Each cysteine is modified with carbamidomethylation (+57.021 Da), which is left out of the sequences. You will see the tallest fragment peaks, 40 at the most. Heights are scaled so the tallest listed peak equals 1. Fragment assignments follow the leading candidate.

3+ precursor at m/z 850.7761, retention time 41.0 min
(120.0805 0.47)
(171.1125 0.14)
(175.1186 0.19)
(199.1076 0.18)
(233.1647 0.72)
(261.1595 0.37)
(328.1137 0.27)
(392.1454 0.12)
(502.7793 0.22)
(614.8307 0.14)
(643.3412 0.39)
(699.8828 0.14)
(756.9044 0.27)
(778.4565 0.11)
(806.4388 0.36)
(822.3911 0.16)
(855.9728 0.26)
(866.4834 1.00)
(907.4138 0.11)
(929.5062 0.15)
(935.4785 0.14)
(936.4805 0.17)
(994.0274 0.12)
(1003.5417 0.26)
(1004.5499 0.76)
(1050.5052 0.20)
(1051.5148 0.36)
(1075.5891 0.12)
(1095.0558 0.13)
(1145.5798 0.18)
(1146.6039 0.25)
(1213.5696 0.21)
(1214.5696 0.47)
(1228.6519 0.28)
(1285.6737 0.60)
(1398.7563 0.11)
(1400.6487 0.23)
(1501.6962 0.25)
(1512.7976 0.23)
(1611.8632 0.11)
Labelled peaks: 175.1186 y1 | 866.4834 y8 | 1003.5417 y9 | 1228.6519 y11 | 614.8307 y11++ | 1285.6737 y12 | 643.3412 y12++ | 1398.7563 y13 | 699.8828 y13++ | 1512.7976 y14 | 756.9044 y14++ | 1611.8632 y15 | 806.4388 y15++ | 855.9728 y16++ | 929.5062 y17++ | 994.0274 y18++ | 1095.0558 y20++ | 1145.5798 y21++ | 261.1595 b2 | 233.1647 a2 | 171.1125 internal IG | 392.1454 internal DEF | 120.0805 F immonium
Assignment: LFTSDEFVVNIGPQHPSTHGVLR, probability 99%
Formula: C115H176N32O34; Calculated monoisotopic mass: 2549.3027 Da; Mass error: +1.5 ppm; Bonds covered: 13 of 22; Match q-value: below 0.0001; Measured neutral mass: 2549.306 Da; Order taken from the database: L1-F2, S4-D5, P13-Q14, P16-L22
Likely co-fragmented peptide: TPTWYDLTTENTTR, charge 2, m/z 849.90; its peaks: 199.1076 b2 | 822.3911 y7 | 935.4785 y8 | 1050.5052 y9 | 1213.5696 y10

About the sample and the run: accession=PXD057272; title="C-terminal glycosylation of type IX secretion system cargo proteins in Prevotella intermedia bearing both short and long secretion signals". Derived from Prevotella intermedia ATCC 25611 = DSM 20706. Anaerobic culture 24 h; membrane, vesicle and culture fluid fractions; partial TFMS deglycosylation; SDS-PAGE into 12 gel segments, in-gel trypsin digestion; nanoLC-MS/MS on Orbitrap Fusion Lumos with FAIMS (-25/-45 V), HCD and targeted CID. Sample details: strain: ATCC 25611; medium: brain-heart infusion and tryptic soy broth with hemin, vitamin K and cysteine; time: 24 h growth. Peptides were generated by digestion with trypsin. The data come from Orbitrap Fusion Lumos.